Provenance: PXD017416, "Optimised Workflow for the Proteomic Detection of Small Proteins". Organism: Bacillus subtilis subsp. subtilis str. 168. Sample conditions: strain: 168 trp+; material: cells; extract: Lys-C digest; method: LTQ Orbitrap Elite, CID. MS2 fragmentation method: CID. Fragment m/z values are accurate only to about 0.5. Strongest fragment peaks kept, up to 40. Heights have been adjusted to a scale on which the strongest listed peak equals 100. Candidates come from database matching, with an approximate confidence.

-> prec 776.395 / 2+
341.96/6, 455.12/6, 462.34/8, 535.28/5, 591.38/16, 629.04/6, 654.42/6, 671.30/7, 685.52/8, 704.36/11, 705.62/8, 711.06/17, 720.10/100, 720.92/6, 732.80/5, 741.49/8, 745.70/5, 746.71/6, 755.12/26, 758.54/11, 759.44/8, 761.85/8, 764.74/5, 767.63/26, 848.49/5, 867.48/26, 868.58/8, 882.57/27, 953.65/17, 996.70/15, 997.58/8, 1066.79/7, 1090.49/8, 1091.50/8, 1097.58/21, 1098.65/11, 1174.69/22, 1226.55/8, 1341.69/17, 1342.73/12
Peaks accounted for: {"y4": 462.34, "y5 +E": 591.38, "y6 +L": 704.36, "y7 +Y": 867.48, "y8 +E": 996.70, "y9 +T": 1097.58, "y10 +E": 1226.55, "y11 +D": 1341.69, "y11^2": 671.30, "y12^2 +P": 720.10, "b4": 455.12, "b6 +TE": 685.52, "b7 +Y": 848.49, "b9 +LE": 1090.49, "y12-18^2": 711.06, "parent-18^2": 767.63, "y7 M+1": 868.58, "y8 M+1": 997.58, "y9 M+1": 1098.65, "y11 M+1": 1342.73}
Best candidate: LPDETEYLELTTK (confidence 99%)
Chemical formula: C69H110N14O26
Calculated mass: 1550.7716 Da
Explained intensity: 63%
Bonds covered: 9 of 12
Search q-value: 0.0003
From protein: Methylthioribose-1-phosphate isomerase (mtnA, O31662)
Organism: Bacillus subtilis